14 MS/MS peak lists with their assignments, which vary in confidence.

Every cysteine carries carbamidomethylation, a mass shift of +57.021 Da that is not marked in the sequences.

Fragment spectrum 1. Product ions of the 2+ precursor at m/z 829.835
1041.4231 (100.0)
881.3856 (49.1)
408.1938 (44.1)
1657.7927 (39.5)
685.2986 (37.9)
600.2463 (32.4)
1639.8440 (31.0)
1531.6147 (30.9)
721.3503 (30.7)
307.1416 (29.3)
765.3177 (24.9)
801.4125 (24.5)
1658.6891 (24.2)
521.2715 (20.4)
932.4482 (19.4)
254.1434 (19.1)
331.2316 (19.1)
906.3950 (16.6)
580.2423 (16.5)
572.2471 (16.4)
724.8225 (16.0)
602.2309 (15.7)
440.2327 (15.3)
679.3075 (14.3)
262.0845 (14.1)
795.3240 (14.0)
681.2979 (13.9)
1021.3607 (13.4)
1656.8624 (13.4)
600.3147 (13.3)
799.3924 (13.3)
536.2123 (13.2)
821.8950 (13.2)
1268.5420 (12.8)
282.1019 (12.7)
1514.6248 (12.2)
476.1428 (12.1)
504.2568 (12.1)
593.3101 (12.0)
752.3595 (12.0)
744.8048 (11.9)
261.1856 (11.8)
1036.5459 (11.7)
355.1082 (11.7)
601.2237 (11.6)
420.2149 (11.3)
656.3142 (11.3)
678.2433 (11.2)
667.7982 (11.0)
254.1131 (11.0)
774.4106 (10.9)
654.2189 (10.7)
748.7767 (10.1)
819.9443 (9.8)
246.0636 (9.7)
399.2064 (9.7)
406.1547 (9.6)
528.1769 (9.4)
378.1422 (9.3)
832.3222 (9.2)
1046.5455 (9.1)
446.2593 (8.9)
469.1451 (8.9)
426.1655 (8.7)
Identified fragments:
a2+ 262.0845
y2+ 307.1416
y3+ 408.1938
y4-NH3+ 504.2568
y4+ 521.2715
b5-H2O+ 600.2463
b5-NH3+ 601.2237
y11++ 685.2986
y6+ 721.3503
y12++ 765.3177
y7+ 881.3856
y8+ 1041.4231
y10+ 1268.5420
Proposed sequence: ECTNLCCEALTCK
Estimated confidence: 0.99
Also possible: none
Modified residues: only the fixed ones
Cleavages seen: 9 of 12
Protein's organism: Homo sapiens

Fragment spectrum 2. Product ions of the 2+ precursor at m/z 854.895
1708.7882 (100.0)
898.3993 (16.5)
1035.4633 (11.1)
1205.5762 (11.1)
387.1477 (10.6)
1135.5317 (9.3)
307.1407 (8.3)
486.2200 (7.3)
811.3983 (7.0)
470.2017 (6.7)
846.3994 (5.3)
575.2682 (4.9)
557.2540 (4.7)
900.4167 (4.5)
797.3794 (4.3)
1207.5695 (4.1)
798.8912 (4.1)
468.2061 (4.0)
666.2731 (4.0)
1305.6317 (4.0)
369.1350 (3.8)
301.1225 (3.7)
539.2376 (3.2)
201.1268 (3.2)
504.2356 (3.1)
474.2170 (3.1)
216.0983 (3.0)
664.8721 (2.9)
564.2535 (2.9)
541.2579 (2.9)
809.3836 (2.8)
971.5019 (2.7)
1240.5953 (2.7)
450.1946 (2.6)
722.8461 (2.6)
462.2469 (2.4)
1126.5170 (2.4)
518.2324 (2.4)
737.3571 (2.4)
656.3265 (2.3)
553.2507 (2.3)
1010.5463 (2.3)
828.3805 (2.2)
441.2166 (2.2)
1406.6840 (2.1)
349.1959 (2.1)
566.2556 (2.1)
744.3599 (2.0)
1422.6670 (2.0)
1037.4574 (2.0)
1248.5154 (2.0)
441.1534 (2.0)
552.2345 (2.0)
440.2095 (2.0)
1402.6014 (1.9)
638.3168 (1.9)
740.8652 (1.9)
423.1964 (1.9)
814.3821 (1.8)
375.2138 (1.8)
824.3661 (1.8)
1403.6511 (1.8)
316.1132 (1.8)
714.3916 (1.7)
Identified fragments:
b2+ 201.1268
b5-H2O+ 486.2200
b5+ 504.2356
b10++ 518.2324
b6+ 575.2682
precursor-NH3++ 846.3994
b10+ 1035.4633
y11+ 1205.5762
y13-H2O+ 1403.6511
Proposed sequence: ISSDTADGKCVQEGNK
Estimated confidence: 0.90
Also possible: none
Modified residues: only the fixed ones
Cleavages seen: 4 of 15
Protein's organism: Homo sapiens

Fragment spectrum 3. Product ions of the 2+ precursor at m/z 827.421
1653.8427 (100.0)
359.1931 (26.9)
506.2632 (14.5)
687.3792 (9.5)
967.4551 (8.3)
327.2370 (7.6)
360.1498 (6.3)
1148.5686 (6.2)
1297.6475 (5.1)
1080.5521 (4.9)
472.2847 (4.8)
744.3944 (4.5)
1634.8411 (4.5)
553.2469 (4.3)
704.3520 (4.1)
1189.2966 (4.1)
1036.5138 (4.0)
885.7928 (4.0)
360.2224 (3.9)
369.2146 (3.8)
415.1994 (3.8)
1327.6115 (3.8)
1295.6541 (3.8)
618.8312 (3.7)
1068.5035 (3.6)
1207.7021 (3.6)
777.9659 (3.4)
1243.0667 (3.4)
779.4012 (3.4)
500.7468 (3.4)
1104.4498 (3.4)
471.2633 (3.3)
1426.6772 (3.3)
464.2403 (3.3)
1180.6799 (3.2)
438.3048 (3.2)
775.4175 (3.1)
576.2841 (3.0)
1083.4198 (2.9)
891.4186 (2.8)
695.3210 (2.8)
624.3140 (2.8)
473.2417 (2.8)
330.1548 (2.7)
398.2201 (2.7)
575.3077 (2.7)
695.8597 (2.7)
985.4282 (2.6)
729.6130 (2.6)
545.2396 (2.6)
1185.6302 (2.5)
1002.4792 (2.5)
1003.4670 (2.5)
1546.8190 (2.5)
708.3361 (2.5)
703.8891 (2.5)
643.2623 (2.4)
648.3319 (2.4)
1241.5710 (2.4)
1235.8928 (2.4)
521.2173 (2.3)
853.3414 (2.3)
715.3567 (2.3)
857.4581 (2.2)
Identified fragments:
b3+ 327.2370
y3+ 359.1931
IFPD internal 473.2417
y4+ 506.2632
b11++ 648.3319
b6+ 687.3792
b8-H2O+ 857.4581
y8+ 967.4551
y9+ 1080.5521
b10+ 1148.5686
b11+ 1295.6541
y11+ 1327.6115
y12+ 1426.6772
precursor+ 1653.8427
Proposed sequence: KVVSCLSTCIFPDK
Estimated confidence: 0.90
Also possible: none
Modified residues: only the fixed ones
Cleavages seen: 6 of 13
Protein's organism: Homo sapiens

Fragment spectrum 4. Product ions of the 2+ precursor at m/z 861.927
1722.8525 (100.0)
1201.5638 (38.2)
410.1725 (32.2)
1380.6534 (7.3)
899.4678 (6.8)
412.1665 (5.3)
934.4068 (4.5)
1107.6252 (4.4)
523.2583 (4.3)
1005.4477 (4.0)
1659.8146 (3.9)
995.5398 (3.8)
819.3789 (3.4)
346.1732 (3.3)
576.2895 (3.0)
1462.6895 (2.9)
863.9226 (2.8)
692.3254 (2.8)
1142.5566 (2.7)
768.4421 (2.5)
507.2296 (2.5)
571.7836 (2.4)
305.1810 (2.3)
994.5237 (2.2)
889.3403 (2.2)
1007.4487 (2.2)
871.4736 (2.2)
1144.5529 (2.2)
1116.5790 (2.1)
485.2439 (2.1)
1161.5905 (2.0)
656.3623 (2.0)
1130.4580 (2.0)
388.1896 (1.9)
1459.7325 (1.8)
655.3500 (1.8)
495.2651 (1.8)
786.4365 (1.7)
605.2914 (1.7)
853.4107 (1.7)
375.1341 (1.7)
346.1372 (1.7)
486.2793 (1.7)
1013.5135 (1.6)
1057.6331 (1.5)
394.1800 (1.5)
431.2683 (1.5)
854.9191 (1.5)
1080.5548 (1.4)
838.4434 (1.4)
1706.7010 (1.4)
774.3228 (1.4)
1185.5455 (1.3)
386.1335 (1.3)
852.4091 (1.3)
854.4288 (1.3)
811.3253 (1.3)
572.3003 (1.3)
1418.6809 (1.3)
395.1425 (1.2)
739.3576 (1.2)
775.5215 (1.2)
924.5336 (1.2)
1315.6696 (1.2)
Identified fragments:
y3+ 305.1810
b10++ 571.7836
b6+ 655.3500
y6-H2O+ 692.3254
b7+ 768.4421
precursor-NH3++ 853.4107
a8+ 871.4736
b8+ 899.4678
b9+ 1013.5135
b10+ 1142.5566
b12+ 1418.6809
precursor+ 1722.8525
Proposed sequence: RGEAQLLMNEFESAK
Estimated confidence: 0.90
Also possible: none
Modified residues: none
Cleavages seen: 6 of 14
Protein's organism: Homo sapiens

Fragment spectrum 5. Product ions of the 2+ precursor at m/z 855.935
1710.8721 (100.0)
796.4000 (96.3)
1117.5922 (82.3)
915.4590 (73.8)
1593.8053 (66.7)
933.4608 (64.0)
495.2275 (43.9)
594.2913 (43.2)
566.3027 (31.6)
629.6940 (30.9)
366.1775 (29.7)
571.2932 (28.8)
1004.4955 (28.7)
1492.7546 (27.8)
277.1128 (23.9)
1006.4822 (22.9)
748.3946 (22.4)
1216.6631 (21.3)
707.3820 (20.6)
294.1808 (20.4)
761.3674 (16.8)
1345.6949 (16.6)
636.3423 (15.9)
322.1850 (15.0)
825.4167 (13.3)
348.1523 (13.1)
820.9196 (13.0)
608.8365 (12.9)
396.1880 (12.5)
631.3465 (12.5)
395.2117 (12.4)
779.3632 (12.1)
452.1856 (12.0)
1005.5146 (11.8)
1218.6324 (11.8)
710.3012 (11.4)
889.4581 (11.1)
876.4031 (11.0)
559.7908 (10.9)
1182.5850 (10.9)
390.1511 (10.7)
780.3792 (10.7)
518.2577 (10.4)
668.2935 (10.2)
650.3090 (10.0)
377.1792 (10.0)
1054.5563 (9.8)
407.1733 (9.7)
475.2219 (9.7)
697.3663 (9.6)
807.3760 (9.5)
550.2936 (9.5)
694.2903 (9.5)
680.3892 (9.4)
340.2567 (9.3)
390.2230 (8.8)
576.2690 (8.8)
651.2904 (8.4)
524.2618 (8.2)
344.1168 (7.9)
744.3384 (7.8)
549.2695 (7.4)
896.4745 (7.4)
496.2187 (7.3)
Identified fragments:
y2+ 294.1808
b3+ 366.1775
b4+ 495.2275
a5+ 566.3027
y4+ 571.2932
b5+ 594.2913
y10++ 608.8365
b6+ 707.3820
y6-NH3+ 779.3632
y6+ 796.4000
b8+ 915.4590
y7+ 933.4608
y8+ 1004.4955
y9+ 1117.5922
y10+ 1216.6631
y11+ 1345.6949
y12+ 1492.7546
precursor+ 1710.8721
Proposed sequence: AFFEVLAHPQNYFK
Estimated confidence: 0.99
Also possible: none
Modified residues: none
Cleavages seen: 9 of 13
Protein's organism: Homo sapiens

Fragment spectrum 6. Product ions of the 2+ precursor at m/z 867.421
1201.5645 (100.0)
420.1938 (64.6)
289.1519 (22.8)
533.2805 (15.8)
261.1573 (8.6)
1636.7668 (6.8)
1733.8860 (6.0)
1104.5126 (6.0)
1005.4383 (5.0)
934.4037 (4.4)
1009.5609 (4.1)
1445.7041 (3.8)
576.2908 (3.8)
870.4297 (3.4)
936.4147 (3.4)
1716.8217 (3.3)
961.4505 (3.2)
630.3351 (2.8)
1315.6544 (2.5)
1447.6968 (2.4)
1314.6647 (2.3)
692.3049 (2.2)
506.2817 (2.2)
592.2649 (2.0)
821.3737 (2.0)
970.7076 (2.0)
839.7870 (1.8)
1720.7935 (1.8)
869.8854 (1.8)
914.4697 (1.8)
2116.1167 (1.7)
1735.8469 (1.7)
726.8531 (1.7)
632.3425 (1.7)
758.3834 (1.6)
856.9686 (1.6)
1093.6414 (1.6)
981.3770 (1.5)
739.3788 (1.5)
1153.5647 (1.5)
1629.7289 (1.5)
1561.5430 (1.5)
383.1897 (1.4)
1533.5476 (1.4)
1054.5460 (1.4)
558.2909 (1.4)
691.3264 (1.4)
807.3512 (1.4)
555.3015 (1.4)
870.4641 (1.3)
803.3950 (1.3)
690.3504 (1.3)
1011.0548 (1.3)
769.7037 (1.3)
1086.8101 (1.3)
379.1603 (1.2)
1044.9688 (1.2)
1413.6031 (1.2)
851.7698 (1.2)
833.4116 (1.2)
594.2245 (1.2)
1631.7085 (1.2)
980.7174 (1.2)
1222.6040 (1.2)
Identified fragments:
b4+ 533.2805
b7+ 758.3834
y10+ 1201.5645
b11+ 1314.6647
b12+ 1445.7041
Proposed sequence: AFWKGAPLPCWMNR
Estimated confidence: 0.50
Also possible: another sequence or form 0.50

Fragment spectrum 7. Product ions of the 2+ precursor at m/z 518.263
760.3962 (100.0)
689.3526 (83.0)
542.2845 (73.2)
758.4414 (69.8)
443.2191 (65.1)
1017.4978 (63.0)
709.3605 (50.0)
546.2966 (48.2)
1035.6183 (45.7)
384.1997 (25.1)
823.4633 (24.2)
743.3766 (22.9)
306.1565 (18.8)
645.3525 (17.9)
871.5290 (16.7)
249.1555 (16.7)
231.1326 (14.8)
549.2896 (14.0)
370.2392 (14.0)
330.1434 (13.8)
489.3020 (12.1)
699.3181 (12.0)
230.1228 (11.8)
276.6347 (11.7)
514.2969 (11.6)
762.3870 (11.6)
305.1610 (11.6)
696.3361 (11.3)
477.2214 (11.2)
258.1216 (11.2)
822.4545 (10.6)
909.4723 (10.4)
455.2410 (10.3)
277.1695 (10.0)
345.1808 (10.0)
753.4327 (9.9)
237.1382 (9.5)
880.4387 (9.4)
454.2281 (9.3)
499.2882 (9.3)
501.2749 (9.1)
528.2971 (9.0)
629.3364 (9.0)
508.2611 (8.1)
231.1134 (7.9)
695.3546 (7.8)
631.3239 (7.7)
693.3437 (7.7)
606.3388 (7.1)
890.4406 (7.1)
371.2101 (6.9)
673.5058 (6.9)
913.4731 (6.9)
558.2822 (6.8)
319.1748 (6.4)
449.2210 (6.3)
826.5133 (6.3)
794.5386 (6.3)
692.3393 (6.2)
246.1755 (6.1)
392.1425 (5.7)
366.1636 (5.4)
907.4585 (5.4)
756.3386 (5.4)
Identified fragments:
b2-H2O+ 258.1216
y2+ 306.1565
a3+ 319.1748
b3-NH3+ 330.1434
y5++ 345.1808
FVH internal 384.1997
y3+ 443.2191
y7++ 454.2281
AFVH internal 455.2410
b4-NH3+ 477.2214
y4+ 542.2845
y5+ 689.3526
y6-NH3+ 743.3766
y6+ 760.3962
y7-NH3+ 890.4406
y7+ 907.4585
Proposed sequence: QFAFVHMR
Estimated confidence: 0.99
Also possible: none
Modified residues: none
Cleavages seen: 6 of 7
Protein's organism: Homo sapiens

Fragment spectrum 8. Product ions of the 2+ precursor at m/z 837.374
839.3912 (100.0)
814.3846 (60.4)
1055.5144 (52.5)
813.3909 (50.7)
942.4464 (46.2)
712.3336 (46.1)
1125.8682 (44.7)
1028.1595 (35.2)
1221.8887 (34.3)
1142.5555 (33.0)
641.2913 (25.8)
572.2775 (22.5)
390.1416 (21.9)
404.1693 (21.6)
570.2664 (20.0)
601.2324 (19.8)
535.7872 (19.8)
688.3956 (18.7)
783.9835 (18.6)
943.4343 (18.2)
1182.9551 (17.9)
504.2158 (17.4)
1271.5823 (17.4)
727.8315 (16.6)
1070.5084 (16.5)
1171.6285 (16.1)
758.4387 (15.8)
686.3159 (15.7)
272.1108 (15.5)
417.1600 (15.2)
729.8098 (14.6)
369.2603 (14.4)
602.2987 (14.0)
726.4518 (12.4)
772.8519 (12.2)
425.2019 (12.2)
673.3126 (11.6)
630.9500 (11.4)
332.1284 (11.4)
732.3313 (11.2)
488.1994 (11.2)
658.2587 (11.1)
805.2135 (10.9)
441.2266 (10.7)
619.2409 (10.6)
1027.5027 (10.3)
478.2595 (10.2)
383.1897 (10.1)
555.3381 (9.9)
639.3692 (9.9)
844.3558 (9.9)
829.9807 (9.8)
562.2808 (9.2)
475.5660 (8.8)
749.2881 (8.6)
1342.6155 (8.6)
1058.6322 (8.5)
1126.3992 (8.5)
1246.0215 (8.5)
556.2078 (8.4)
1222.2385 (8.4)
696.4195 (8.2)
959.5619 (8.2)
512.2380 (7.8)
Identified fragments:
b3+ 332.1284
EAES internal 417.1600
y3+ 441.2266
y4+ 570.2664
b6-H2O+ 601.2324
b6+ 619.2409
y5+ 641.2913
y6+ 712.3336
y13-NH3++ 727.8315
b7+ 732.3313
y7+ 813.3909
y9+ 1055.5144
y10+ 1142.5555
y11+ 1271.5823
y12+ 1342.6155
Proposed sequence: MAEAESLETAAEHER
Estimated confidence: 0.99
Also possible: none
Modified residues: none
Cleavages seen: 10 of 14
Protein's organism: Homo sapiens

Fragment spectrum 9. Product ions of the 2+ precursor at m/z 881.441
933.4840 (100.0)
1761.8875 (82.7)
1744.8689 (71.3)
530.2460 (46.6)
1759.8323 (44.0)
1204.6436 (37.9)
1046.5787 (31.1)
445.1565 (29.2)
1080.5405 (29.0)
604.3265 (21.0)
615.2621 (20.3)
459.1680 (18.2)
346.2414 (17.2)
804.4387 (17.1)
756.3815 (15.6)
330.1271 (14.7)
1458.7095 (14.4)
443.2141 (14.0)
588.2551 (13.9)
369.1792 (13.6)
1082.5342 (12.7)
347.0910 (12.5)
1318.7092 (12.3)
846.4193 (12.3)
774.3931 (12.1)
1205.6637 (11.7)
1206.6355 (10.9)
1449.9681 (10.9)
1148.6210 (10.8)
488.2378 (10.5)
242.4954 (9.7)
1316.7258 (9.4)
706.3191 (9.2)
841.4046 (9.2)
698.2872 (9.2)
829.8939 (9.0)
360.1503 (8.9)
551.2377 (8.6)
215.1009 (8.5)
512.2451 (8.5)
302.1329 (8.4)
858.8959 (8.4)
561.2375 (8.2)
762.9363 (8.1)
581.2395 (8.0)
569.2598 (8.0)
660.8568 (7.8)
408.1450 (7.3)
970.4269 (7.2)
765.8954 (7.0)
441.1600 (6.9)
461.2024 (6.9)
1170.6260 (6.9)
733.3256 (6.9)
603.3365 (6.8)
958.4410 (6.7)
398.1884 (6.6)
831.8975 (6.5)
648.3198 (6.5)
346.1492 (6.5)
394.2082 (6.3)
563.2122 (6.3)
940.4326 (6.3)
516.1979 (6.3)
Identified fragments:
b2+ 215.1009
a3+ 302.1329
b3+ 330.1271
y3+ 346.2414
LEEA internal 443.2141
b4+ 445.1565
DDDL internal 459.1680
y5+ 604.3265
b6+ 615.2621
b7-H2O+ 698.2872
y14-NH3++ 765.8954
y14++ 774.3931
y7+ 804.4387
y15++ 831.8975
y8+ 933.4840
b9-H2O+ 940.4326
b9+ 958.4410
y9+ 1046.5787
y11+ 1204.6436
Proposed sequence: VDDDLGTIESLEEAKK
Estimated confidence: 0.99
Also possible: none
Modified residues: none
Cleavages seen: 11 of 15
Protein's organism: Homo sapiens

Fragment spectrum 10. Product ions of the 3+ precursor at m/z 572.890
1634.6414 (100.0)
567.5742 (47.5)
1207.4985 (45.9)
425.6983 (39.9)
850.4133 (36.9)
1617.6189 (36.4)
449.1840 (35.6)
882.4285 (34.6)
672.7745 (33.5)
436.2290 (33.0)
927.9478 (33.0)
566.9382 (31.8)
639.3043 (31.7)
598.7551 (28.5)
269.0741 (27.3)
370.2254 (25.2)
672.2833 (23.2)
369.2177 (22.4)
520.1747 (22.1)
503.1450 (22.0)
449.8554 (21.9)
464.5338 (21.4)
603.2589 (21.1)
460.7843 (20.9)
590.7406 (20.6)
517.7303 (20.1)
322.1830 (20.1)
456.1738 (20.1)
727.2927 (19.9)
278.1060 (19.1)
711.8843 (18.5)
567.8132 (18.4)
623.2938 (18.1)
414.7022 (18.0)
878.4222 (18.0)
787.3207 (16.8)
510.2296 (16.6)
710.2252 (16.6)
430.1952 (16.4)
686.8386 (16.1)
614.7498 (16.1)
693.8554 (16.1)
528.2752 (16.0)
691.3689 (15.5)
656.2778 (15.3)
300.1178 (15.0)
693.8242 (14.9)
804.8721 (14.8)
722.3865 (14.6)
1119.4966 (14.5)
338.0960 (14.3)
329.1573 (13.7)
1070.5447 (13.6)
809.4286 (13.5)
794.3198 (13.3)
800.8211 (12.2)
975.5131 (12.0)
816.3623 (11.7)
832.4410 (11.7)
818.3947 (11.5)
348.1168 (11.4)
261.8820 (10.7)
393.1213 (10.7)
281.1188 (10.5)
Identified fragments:
y2+ 322.1830
y7++ 425.6983
y4+ 436.2290
b4-H2O+ 503.1450
y8-NH3++ 510.2296
y9++ 598.7551
y10++ 672.2833
y12++ 794.3198
Proposed sequence: EDEM(+15.99)CWNYHGGFR
Estimated confidence: 0.90
Also possible: none
Modified residues: oxidation on M4
Cleavages seen: 6 of 12
Protein's organism: Homo sapiens

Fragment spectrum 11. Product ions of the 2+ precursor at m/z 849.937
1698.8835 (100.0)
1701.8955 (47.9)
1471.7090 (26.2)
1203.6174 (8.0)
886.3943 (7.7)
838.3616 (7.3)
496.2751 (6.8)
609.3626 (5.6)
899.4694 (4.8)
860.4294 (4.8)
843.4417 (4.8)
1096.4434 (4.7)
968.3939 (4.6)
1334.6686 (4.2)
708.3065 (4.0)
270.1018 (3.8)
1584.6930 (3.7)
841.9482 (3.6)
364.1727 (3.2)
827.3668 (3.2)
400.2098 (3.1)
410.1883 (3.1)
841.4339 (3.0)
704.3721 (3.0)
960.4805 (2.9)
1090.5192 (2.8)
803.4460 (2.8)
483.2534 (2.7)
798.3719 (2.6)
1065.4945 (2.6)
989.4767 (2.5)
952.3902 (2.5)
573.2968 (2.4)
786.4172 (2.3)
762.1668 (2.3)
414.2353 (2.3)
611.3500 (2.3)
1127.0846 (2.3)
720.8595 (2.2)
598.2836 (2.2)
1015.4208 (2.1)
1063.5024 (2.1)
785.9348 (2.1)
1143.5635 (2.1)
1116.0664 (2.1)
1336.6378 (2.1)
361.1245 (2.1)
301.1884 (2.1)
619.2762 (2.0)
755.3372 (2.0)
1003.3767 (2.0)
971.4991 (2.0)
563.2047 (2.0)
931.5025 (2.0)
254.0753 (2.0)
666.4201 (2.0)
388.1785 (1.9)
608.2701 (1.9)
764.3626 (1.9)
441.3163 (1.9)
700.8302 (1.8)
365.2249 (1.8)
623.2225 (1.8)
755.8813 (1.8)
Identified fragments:
b3+ 365.2249
b4+ 496.2751
b5+ 609.3626
precursor-NH3++ 841.4339
y7+ 860.4294
y8+ 989.4767
y9+ 1090.5192
y10+ 1203.6174
y11+ 1334.6686
y12+ 1471.7090
Proposed sequence: KVHMITENINASWR
Estimated confidence: 0.90
Also possible: none
Modified residues: none
Cleavages seen: 6 of 13
Protein's organism: Homo sapiens

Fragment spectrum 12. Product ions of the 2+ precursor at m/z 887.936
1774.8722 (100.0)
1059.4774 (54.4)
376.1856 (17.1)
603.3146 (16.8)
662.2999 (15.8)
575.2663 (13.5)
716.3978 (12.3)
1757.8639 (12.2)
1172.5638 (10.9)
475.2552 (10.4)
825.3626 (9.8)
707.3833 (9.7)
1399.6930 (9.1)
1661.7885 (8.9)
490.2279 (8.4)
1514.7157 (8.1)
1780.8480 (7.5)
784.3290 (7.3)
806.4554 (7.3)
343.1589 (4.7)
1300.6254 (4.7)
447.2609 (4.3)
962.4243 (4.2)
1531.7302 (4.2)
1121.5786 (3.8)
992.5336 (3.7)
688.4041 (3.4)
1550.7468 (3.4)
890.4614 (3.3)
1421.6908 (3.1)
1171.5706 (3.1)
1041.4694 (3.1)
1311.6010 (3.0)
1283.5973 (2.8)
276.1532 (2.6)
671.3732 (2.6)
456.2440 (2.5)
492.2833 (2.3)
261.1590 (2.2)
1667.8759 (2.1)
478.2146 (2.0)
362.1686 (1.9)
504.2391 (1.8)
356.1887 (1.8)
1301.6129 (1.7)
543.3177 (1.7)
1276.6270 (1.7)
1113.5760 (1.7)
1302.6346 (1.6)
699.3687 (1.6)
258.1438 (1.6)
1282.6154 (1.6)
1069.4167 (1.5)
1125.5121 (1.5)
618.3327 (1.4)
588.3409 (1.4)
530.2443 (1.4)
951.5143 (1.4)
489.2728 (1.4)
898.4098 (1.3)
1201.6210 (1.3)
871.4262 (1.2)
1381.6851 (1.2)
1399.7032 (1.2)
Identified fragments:
y2-H2O+ 258.1438
b2+ 261.1590
y2+ 276.1532
DVQ internal 343.1589
FDV internal 362.1686
b3+ 376.1856
a4+ 447.2609
DVQL internal 456.2440
b4+ 475.2552
y4+ 478.2146
FDVQ internal 490.2279
y9++ 530.2443
y5+ 575.2663
b5+ 603.3146
y6+ 662.2999
a6+ 688.4041
b6-NH3+ 699.3687
b6+ 716.3978
y7+ 825.3626
y8+ 962.4243
y9-H2O+ 1041.4694
y9+ 1059.4774
b9+ 1113.5760
y10+ 1172.5638
y11-H2O+ 1282.6154
y11-NH3+ 1283.5973
y11+ 1300.6254
y12-H2O+ 1381.6851
y12+ 1399.6930
y13+ 1514.7157
y14+ 1661.7885
precursor+ 1774.8722
Proposed sequence: IFDVQLPHYSPSDEK
Estimated confidence: 0.99
Also possible: none
Modified residues: none
Cleavages seen: 12 of 14
Protein's organism: Homo sapiens

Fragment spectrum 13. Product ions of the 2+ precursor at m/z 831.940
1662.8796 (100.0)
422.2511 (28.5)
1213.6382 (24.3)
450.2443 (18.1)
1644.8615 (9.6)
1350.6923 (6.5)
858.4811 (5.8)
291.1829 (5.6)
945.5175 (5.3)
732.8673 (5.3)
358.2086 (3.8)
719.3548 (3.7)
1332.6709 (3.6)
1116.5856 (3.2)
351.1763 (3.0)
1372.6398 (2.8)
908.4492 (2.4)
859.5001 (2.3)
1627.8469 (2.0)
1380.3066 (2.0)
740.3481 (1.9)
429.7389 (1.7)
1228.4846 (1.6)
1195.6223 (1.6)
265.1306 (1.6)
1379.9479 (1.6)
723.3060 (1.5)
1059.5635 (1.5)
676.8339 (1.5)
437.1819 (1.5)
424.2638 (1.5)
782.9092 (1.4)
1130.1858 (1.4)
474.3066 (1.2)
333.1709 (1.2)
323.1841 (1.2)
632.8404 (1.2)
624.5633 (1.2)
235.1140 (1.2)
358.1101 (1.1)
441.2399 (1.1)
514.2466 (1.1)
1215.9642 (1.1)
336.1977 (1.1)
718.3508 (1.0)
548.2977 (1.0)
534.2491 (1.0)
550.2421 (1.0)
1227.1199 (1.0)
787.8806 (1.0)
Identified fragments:
b8-NH3++ 351.1763
y3-NH3+ 358.2086
a5+ 422.2511
b5+ 450.2443
y4+ 474.3066
b8+ 718.3508
y14++ 732.8673
y7+ 858.4811
y8+ 945.5175
y9+ 1059.5635
y10+ 1116.5856
y11-H2O+ 1195.6223
y11+ 1213.6382
y12-H2O+ 1332.6709
y12+ 1350.6923
precursor+ 1662.8796
Proposed sequence: VVGGHPGNSPWTVSLR
Estimated confidence: 0.99
Also possible: none
Modified residues: none
Cleavages seen: 8 of 15
Protein's organism: Homo sapiens

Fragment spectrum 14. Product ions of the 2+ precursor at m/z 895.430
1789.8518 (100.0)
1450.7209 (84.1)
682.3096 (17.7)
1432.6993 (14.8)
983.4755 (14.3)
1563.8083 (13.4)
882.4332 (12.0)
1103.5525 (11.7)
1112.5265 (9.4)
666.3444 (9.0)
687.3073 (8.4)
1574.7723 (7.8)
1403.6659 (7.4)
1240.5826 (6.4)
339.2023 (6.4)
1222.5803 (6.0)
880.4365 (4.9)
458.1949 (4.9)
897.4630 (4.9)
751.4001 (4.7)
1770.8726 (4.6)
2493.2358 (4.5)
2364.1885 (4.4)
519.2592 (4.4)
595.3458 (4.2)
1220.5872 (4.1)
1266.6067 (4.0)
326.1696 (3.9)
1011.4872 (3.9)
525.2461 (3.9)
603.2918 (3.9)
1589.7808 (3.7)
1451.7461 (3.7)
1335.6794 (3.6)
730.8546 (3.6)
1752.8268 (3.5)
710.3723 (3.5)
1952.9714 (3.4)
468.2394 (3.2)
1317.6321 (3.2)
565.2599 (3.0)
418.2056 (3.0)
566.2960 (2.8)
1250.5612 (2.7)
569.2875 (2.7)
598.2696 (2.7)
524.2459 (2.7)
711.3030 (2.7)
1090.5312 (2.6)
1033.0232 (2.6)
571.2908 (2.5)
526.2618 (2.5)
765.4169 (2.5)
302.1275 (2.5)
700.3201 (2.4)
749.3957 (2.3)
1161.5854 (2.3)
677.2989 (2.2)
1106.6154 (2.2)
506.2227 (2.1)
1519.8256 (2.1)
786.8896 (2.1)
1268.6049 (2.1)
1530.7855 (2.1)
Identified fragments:
b5+ 524.2459
y5+ 595.3458
b12-H2O++ 682.3096
b6+ 687.3073
y6+ 710.3723
y12++ 730.8546
y9+ 1103.5525
y10+ 1266.6067
y11+ 1403.6659
precursor+ 1789.8518
Proposed sequence: SELGHYMYVDSVYVK
Estimated confidence: 0.90
Also possible: none
Modified residues: none
Cleavages seen: 6 of 14
Protein's organism: Homo sapiens

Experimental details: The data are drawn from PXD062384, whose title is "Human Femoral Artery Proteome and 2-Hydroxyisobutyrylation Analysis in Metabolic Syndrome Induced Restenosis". The sample was sourced from Homo sapiens. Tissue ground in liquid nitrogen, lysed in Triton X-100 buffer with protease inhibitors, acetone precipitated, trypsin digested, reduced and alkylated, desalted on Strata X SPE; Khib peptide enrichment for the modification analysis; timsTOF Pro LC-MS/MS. The sample was digested using trypsin. The mass spectrometer was timsTOF Pro. Multiply charged fragments may be listed at their singly charged m/z, since the data were charge-deconvoluted.